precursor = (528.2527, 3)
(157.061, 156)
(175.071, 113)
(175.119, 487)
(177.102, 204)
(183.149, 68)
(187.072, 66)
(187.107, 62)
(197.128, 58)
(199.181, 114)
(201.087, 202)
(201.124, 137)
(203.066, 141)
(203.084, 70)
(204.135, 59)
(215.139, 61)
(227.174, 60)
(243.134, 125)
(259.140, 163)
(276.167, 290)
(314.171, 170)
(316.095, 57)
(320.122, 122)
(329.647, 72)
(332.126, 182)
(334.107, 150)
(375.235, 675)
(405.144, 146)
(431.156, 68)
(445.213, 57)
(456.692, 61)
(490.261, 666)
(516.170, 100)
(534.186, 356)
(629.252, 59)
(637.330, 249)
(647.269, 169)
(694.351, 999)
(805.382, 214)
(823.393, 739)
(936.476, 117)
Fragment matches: 175.07 -> a2, 175.12 -> y1, 187.07 -> internal EG, 199.18 -> internal LI-CO, 201.09 -> internal AE, 201.12 -> internal VT, 203.07 -> b2, 203.08 -> internal MA, 215.14 -> internal EL-CO, 227.17 -> internal LI, 243.13 -> internal EL, 259.14 -> y2-NH3, 276.17 -> y2, 314.17 -> internal AEL, 316.10 -> b3-H2O, 320.12 -> internal GFD, 332.13 -> internal MAE, 334.11 -> b3, 375.24 -> y3, 405.14 -> b4, 445.21 -> internal MAEL, 490.26 -> y4, 516.17 -> b5-H2O, 534.19 -> b5, 637.33 -> y5, 647.27 -> b6, 694.35 -> y6, 805.38 -> y7-H2O, 823.39 -> y7, 936.48 -> y8
Peptide call: SDMAELIEGFDVTR [99%]
Elemental formula: C67H107N17O25S
Mass error: +1.1 ppm
Matched intensity: 89%
Bonds covered: 12 of 13
Source protein: Glutamate--tRNA ligase 1 (gltX1, Q5LWB2)
Position in protein: 281-294
Taxon: Ruegeria pomeroyi
Measured neutral mass: 1581.736 Da
Residues the ladder does not order: S1-D2

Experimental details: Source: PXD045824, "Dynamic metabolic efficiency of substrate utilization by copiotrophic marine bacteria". Species listed for the study: Alteromonas macleodii and Ruegeria pomeroyi DSS-3. The proteins had been digested by trypsin. Spectra were acquired on Orbitrap Fusion.